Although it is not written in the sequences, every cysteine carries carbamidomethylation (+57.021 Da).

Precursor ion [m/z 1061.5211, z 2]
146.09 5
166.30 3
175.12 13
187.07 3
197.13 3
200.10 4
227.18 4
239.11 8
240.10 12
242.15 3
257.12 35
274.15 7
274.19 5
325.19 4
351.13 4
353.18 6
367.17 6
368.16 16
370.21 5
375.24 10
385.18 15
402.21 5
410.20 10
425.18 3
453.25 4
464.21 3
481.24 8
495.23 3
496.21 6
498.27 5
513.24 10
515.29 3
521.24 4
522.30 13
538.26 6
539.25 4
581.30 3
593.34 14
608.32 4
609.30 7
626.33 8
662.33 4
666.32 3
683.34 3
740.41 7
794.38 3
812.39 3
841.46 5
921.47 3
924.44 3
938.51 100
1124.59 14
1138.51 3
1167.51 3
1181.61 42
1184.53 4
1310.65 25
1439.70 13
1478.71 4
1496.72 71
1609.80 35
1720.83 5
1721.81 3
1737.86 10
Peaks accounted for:
- y1, 175.12
- int GE, 187.07
- int AQ, 200.10
- b3-18, 239.11
- b3-17, 240.10
- int QL, 242.15
- b3, 257.12
- y2, 274.19
- b4-18, 367.17
- b4-17, 368.16
- int QQL, 370.21
- y3, 375.24
- b4, 385.18
- b5-18, 495.23
- b5-17, 496.21
- int QQQL, 498.27
- b5, 513.24
- y4, 522.30
- y5, 593.34
- b6-18, 608.32
- b6-17, 609.30
- b6, 626.33
- b7-17, 666.32
- b7, 683.34
- y6, 740.41
- b8-18, 794.38
- b8, 812.39
- y7, 841.46
- y8-17, 921.47
- y8, 938.51
- y9, 1124.59
- b11-17, 1167.51
- y10, 1181.61
- b11, 1184.53
- y11, 1310.65
- y12, 1439.70
- y13-18, 1478.71
- y13, 1496.72
- y14, 1609.80
- y15-17, 1720.83
- y15, 1737.86
Likeliest peptide: GAQQQLGEEGWPTFAFTVR - very high, 99%
Modified residues: none | Chemical formula: C96H140N26O29 | Calculated monoisotopic mass: 2121.0280 Da | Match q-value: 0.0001 | Protein: Avidin (LOC115491154, A0A674HBA6) | Residues: 146-164 | Protein's organism: Taeniopygia guttata | Residues whose order the peaks leave open: G1-Q3

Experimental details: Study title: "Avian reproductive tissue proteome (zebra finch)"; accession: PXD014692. The sample is from Taeniopygia guttata. The sample: run type: fraction series; extract: RIPA buffer protein extract, SDS-PAGE in-gel tryptic digest. Proteolysis was carried out with trypsin. The instrument in this experiment was Q Exactive; ions were fragmented by HCD.